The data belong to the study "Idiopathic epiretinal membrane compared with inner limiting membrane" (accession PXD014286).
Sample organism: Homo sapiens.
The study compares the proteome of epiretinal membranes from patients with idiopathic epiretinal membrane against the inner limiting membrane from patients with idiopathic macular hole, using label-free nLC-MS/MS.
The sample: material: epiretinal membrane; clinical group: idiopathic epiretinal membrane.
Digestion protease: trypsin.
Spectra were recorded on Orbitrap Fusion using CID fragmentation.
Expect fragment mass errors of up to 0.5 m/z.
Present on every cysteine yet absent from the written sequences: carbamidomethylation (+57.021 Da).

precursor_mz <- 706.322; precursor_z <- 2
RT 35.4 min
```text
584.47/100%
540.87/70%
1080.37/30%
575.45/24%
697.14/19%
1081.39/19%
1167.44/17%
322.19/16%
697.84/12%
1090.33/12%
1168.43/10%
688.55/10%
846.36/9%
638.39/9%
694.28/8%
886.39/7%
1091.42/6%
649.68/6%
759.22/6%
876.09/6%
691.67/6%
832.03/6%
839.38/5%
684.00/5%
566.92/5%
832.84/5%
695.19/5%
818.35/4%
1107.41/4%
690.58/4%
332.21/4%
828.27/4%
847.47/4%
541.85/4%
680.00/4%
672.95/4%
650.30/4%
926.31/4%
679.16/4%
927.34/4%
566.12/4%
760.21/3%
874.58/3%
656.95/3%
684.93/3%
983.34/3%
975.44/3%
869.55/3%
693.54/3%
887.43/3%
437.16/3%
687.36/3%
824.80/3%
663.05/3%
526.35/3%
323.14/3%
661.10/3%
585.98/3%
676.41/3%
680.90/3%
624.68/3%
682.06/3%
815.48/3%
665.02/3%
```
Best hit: LMSPGSCLEDFR
P(correct): 99%
Next best: -
Modifications: only the fixed ones | Explained intensity: 67% | Bond coverage: 8 of 11 | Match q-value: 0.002 | Precursor neutral mass: 1410.629 Da | Residues the ladder does not order: L1-M2, C7-L8, F11-R12
Ions assigned: y2 = 322.19, b3 = 332.21, y3 = 437.16, y9 2+ = 540.87, y4 = 566.12, y10-H2O 2+ = 575.45, y10 2+ = 584.47, p-H2O 2+ = 697.14, a8 = 818.35, b8-H2O = 828.27, y6 = 839.38, b8 = 846.36, b8 M+1 = 847.47, y7 = 926.31, b9 = 975.44, y8 = 983.34, y9 = 1080.37, y9 M+1 = 1081.39, b10 = 1090.33, b10 M+1 = 1091.42, y10 = 1167.44, y10 M+1 = 1168.43